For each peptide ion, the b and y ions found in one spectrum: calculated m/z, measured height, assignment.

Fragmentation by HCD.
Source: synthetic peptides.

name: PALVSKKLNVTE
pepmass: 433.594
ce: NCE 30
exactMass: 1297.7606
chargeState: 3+
mz_array: [148.060,169.097,249.108,282.181,362.739,381.250,419.281,459.766,468.282,476.303,509.301,525.837,565.843,576.361,601.361,703.398,724.472,918.525,951.599,1017.594]
intensity_array: [1000,810,610,580,30,200,50,20,100,120,100,150,40,40,80,30,20,30,20,20]
ann: ["y(1)","b(2)","y(2)","b(3)","b(7)²⁺","b(4)","b(8)²⁺","y(8)²⁺","b(5)","b(9)²⁺","y(9)²⁺","b(10)²⁺","y(10)²⁺","b(11)²⁺","y(11)²⁺","y(6)","b(7)","y(8)","b(9)","y(9)"]

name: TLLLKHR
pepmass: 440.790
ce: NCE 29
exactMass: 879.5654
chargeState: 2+
mz_array: [175.119,215.139,277.182,312.178,328.223,333.724,390.266,440.273,553.357,666.441,779.525]
intensity_array: [340,720,60,210,250,520,160,610,750,1000,30]
ann: ["y(1)","b(2)","y(4)²⁺","y(2)","b(3)","y(5)²⁺","y(6)²⁺","y(3)","y(4)","y(5)","y(6)"]

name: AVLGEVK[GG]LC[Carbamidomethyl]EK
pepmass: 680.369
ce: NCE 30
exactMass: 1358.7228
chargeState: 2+
mz_array: [147.113,171.113,276.155,284.197,341.218,436.186,445.742,470.261,510.263,538.774,549.270,569.329,595.316,644.850,791.408,811.467,890.476,924.551,1019.519,1076.541,1189.625,1213.625]
intensity_array: [90,690,70,120,60,280,90,100,70,250,370,30,810,60,490,40,390,20,210,1000,470,10]
ann: ["y(1)","b(2)","y(2)","b(3)","b(4)","y(3)","y(6)²⁺","b(5)","y(7)²⁺","y(8)²⁺","y(4)","b(6)","y(9)²⁺","y(10)²⁺","y(5)","b(7)","y(6)","b(8)","y(7)","y(8)","y(9)","b(10)"]

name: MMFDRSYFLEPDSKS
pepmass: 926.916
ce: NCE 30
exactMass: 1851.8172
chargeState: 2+
mz_array: [234.145,263.088,321.177,436.204,533.257,662.299,664.828,681.285,768.317,775.383,795.875,861.396,922.452,931.380,1078.448,1191.533,1320.575,1328.648,1532.655,1590.743,1619.687]
intensity_array: [180,40,320,40,700,80,30,40,30,40,30,20,30,80,150,260,1000,20,260,20,70]
ann: ["y(2)","b(2)","y(3)","y(4)","y(5)","y(6)","y(11)²⁺","b(5)","b(6)","y(7)","y(13)²⁺","y(14)²⁺","y(8)","b(7)","b(8)","b(9)","b(10)","y(11)","b(12)","y(13)","b(13)"]

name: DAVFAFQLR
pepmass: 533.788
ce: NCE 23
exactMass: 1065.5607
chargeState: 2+
mz_array: [175.119,187.071,286.140,288.203,391.221,416.262,433.208,440.756,504.245,563.330,634.367,651.314,781.436,880.504]
intensity_array: [20,270,430,40,90,60,80,180,80,270,440,20,1000,90]
ann: ["y(1)","b(2)","b(3)","y(2)","y(6)²⁺","y(3)","b(4)","y(7)²⁺","b(5)","y(4)","y(5)","b(6)","y(6)","y(7)"]

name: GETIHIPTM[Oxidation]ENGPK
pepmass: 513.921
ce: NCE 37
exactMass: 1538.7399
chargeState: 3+
mz_array: [147.113,187.071,244.166,288.119,301.187,415.230,445.208,501.750,538.262,544.273,570.279,651.346,677.345,691.308,792.356,889.408,1002.492,1139.551]
intensity_array: [38,506,139,89,215,279,228,13,165,240,89,101,25,228,165,1000,139,25]
ann: ["y(1)","b(2)","y(2)","b(3)","y(3)","y(4)","y(8)²⁺","y(9)²⁺","b(5)","y(5)","y(10)²⁺","b(6)","y(12)²⁺","y(6)","y(7)","y(8)","y(9)","y(10)"]

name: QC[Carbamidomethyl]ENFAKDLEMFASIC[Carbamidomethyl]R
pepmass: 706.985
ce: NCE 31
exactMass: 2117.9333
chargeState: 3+
mz_array: [175.119,268.136,289.096,335.150,377.189,418.139,442.710,448.234,497.208,532.182,535.266,553.750,606.303,618.272,679.250,683.792,685.334,720.852,750.288,753.371,794.387,851.408,884.412,915.929,995.945,1013.454,1126.538,1235.536,1241.565,1366.577,1369.660,1440.697]
intensity_array: [100,10,90,100,40,10,10,130,50,20,660,10,1000,50,20,20,110,80,60,930,60,60,570,90,50,290,120,20,130,10,30,10]
ann: ["y(1)","y(4)²⁺","b(2)","y(2)","y(6)²⁺","b(3)","y(7)²⁺","y(3)","b(8)²⁺","b(4)","y(4)","b(9)²⁺","y(5)","b(10)²⁺","b(5)","b(11)²⁺","y(11)²⁺","y(12)²⁺","b(6)","y(6)","y(13)²⁺","y(14)²⁺","y(7)","y(15)²⁺","y(16)²⁺","y(8)","y(9)","b(10)","y(10)","b(11)","y(11)","y(12)"]

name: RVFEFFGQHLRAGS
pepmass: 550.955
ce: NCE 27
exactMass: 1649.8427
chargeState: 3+
mz_array: [320.680,390.210,413.220,503.294,532.288,574.785,640.353,679.356,825.433,826.425,883.446,1011.505]
intensity_array: [750,250,500,750,500,500,1000,1000,500,500,250,500]
ann: ["y(6)²⁺","y(4)","y(8)²⁺","y(5)","b(4)","b(9)²⁺","y(6)","b(5)","y(8)","b(6)","b(7)","b(8)"]